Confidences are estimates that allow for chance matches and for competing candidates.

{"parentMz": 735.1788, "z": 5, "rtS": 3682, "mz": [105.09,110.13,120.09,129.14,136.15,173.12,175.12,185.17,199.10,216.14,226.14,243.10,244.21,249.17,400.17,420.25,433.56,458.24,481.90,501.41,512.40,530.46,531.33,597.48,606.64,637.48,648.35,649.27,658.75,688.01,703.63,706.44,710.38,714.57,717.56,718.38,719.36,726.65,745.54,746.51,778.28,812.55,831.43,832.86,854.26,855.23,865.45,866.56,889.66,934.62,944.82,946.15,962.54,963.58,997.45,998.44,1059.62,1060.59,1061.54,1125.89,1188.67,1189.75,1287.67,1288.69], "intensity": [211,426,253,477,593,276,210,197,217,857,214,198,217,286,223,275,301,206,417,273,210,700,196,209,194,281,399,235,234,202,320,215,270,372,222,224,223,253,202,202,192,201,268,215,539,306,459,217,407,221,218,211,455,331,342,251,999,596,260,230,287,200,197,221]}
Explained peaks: 110.13: Imm-H, 136.15: Imm-Y, 175.12: y1, 199.10: b2-NH3, 216.14: b2, 244.21: y2-H2O, 433.56: y7^2, 458.24: b4, 481.90: y8^2, 512.40: y4, 530.46: y9^2, 854.26: y15^2, 865.45: y7, 866.56: y7 isotope, 889.66: y16^2, 962.54: y8, 963.58: y8 isotope, 997.45: y18^2, 1059.62: y9, 1125.89: y21^2, 1188.67: y10, 1189.75: y10 isotope, 1287.67: y11
Top candidate: SQLEAYSTLLANMGSLSQAPGHKVEPPPQQHLSR
Confidence: 0.90
Modified residues: none
Chemical formula: C159H255N47O51S
Calculated mass: 3670.8526 Da
Mass error: +1.4 ppm
Share of listed intensity explained: 46%
Residues the ladder does not order: S1-Q2, L3-E4, A5-M13, G14-L16, S17-Q18, P20-K23, P28-Q30, H31-S33

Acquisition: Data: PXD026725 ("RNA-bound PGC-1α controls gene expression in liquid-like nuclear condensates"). Sampled organism(s): Mus musculus. Peptides were produced with trypsin as the protease. Fragment tolerance: 0.5 m/z.